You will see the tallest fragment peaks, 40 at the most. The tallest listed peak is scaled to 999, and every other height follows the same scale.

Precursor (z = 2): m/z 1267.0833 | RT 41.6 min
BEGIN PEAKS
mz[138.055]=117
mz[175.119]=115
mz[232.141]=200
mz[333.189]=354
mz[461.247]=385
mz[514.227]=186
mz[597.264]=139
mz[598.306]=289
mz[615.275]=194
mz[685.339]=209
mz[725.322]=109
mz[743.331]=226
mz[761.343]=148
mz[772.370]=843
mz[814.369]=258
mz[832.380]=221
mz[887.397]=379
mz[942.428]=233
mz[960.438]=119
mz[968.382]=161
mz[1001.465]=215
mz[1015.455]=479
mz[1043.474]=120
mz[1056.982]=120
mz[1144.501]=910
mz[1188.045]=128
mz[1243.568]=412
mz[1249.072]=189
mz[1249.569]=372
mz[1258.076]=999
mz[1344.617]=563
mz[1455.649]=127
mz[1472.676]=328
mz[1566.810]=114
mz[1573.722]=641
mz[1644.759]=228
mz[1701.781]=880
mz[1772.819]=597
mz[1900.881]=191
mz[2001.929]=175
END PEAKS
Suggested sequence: TGSGTQTQAGATQTVEQDSSHQTGR [99%]
PTMs: none
Cleavages seen: 20 of 24
Organism: Homo sapiens
Measured neutral mass: 2532.152 Da
Residues the ladder does not order: T1-G2, S3-Q6
Fragment matches:
BEGIN PEAKS
mz[138.055]=117 (?)
mz[175.119]=115 (y1)
mz[232.141]=200 (y2)
mz[333.189]=354 (y3)
mz[461.247]=385 (y4)
mz[514.227]=186 (b6-H2O)
mz[597.264]=139 (?)
mz[598.306]=289 (y5)
mz[615.275]=194 (b7-H2O)
mz[685.339]=209 (y6)
mz[725.322]=109 (?)
mz[743.331]=226 (b8-H2O)
mz[761.343]=148 (b8)
mz[772.370]=843 (y7)
mz[814.369]=258 (b9-H2O)
mz[832.380]=221 (b9)
mz[887.397]=379 (y8)
mz[942.428]=233 (b11-H2O)
mz[960.438]=119 (b11)
mz[968.382]=161 (?)
mz[1001.465]=215 (y19++)
mz[1015.455]=479 (y9)
mz[1043.474]=120 (b12-H2O)
mz[1056.982]=120 (y20-NH3++)
mz[1144.501]=910 (y10)
mz[1188.045]=128 (y23++)
mz[1243.568]=412 (y11)
mz[1249.072]=189 (?)
mz[1249.569]=372 (?)
mz[1258.076]=999 (prec-H2O++)
mz[1344.617]=563 (y12)
mz[1455.649]=127 (y13-NH3)
mz[1472.676]=328 (y13)
mz[1566.810]=114 (?)
mz[1573.722]=641 (y14)
mz[1644.759]=228 (y15)
mz[1701.781]=880 (y16)
mz[1772.819]=597 (y17)
mz[1900.881]=191 (y18)
mz[2001.929]=175 (y19)
END PEAKS

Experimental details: Sampled organism(s): Homo sapiens. Conditions of this sample: material: stimulated saliva; extract: LysC and trypsin digest; method: nano-LC C18 reversed phase, Q Exactive HF, top12 DDA HCD. Fragmentation was done with HCD.